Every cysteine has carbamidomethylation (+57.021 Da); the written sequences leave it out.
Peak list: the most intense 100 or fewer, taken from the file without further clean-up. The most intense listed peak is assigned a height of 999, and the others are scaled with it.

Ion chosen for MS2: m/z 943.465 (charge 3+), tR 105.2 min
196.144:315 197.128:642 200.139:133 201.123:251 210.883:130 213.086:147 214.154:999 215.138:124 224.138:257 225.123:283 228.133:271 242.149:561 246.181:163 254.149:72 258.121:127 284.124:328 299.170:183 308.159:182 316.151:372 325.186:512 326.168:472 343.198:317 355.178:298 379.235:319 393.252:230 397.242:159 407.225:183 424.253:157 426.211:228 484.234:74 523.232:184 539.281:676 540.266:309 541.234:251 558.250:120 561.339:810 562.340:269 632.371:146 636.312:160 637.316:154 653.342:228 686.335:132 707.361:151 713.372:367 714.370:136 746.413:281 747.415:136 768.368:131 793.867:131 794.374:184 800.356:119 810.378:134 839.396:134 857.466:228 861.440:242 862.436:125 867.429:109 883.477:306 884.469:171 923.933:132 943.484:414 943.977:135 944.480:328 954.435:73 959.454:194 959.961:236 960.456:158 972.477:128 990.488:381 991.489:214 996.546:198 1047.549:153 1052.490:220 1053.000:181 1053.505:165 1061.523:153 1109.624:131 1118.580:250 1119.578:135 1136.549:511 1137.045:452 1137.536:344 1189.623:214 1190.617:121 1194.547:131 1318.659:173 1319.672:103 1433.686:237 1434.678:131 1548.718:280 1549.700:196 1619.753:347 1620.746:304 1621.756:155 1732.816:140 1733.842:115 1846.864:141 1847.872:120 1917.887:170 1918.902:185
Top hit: QLTVDPAWANLADDEAKEDNAPAFVK
Confidence: 0.99
PTMs: none
Chemical formula: C125H190N32O43
Monoisotopic mass: 2827.3665 Da
Intensity explained: 71%
Residues whose order the peaks leave open: Q1-L2, V4-D5, P6-A7, P22-A23, V25-K26
Assignments: 246.181 y2+ +VK, 393.252 y3+ +F, 197.128 y3++, 561.339 y5+ +PA, 632.371 y6+ +A, 746.413 y7+ +N, 861.440 y8+ +D, 990.488 y9+ +E, 1118.580 y10+ +K, 1189.623 y11+ +A, 1318.659 y12+ +E, 1433.686 y13+ +D, 1548.718 y14+ +D, 1619.753 y15+ +A, 810.378 y15++, 1732.816 y16+ +L, 1846.864 y17+ +N, 923.933 y17++, 1917.887 y18+ +A, 959.454 y18++, 1052.490 y19++ +W, 1136.549 y21++ +PA, 242.149 b2+ +QL, 343.198 b3+ +T, 972.477 y9-H2O+, 224.138 b2-H2O+, 225.123 b2-NH3+, 325.186 b3-H2O+, 326.168 b3-NH3+, 424.253 b4-H2O+, 539.281 b5-H2O+, 540.266 b5-NH3+, 707.361 b7-H2O+, 214.154 a2+, 200.139 int. AK, 201.123 int. TV, 213.086 int. DP, 215.138 int. LT, 228.133 int. NL, 258.121 int. AW, 284.124 int. DPA, 299.170 int. ANL, 316.151 int. TVD, 355.178 int. PAW, 426.211 int. PAWA, 653.342 int. PAWANL, 562.340 y5+ M+1, 747.415 y7+ M+1, 862.436 y8+ M+1, 959.961 y18++ M+1, 960.456 y18++ M+2, 991.489 y9+ M+1, 1053.000 y19++ M+1, 1053.505 y19++ M+2, 1119.578 y10+ M+1, 1137.045 y21++ M+1, 1190.617 y11+ M+1, 1319.672 y12+ M+1, 1434.678 y13+ M+1, 1620.746 y15+ M+1, 1621.756 y15+ M+2, 1847.872 y17+ M+1, 1918.902 y18+ M+1

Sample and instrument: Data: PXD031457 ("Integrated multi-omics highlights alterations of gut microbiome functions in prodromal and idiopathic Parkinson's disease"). Multi-omics study (metagenomics, metatranscriptomics, metabolomics and metaproteomics) of fecal microbiomes from people with Parkinson's disease, people with idiopathic REM sleep behaviour disorder (a prodrome of Parkinson's disease) and healthy controls. These runs are label-free metaproteomics of stool samples, aimed at functional differences of the gut microbiome between the groups. Sample details: organism: human gut metagenome; material: feces. Peptides were produced with trypsin as the protease. Instrument used: Q Exactive HF.